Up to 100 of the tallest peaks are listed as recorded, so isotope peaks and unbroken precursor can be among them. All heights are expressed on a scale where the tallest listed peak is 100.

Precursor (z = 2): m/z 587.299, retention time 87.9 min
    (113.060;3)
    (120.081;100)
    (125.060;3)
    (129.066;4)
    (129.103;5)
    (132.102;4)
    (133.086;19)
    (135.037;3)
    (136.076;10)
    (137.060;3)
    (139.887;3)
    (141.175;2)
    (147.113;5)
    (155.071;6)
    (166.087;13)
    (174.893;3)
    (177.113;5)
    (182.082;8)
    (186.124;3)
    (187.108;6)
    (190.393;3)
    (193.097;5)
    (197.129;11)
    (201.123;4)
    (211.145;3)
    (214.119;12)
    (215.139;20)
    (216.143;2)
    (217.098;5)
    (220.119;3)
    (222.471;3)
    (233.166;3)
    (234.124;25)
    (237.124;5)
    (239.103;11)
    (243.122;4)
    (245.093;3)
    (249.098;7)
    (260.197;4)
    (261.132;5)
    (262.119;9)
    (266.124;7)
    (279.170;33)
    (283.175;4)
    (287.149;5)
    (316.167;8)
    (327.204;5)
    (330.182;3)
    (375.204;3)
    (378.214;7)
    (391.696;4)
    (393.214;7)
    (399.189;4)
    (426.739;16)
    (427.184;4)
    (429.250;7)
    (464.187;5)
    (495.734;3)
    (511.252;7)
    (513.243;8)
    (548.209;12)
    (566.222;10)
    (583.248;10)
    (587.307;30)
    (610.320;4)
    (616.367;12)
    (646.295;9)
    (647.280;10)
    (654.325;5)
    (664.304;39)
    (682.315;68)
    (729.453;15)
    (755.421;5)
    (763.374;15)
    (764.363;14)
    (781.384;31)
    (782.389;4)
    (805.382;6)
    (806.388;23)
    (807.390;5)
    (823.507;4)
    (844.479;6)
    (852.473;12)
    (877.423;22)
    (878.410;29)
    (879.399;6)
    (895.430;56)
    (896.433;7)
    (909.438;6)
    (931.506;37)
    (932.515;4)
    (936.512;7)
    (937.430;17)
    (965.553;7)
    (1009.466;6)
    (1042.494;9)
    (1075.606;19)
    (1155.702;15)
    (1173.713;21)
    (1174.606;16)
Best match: QHTDTVVNFL
Probability correct: 99%
Mods: none; Molecular formula: C52H80N14O17; Backbone bonds with an ion: 6 of 9; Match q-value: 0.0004; Organism: Homo sapiens; Residues whose order the peaks leave open: Q1-H2, T3-T5
Identified fragments:
120.081  Imm-F
682.315  b6
895.430  b8
664.304  b6-H2O
279.170  y2
781.384  b7
234.124  internal NF-CO
877.423  b8-H2O
763.374  b7-H2O
764.363  b7-NH3
214.119  internal VN
583.248  b5
566.222  b5-NH3
1042.494  b9
262.119  internal NF
513.243  b9-NH3^2
393.214  y3
249.098  b2-NH3
266.124  b2
896.433  b8 M+1
464.187  b4-H2O
132.102  y1
201.123  internal TV
782.389  b7 M+1
375.204  y3-H2O
186.124  internal VN-CO

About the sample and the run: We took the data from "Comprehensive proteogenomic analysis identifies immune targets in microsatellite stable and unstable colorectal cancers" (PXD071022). Sample source (organism): Homo sapiens. The sample: material: primary tumor tissue (colon); clinical group: colorectal adenocarcinoma; extract: HLA class I peptides (W6/32 immunoprecipitation). Digestion: none; peptides measured without protease treatment. These spectra were measured on Orbitrap Ascend.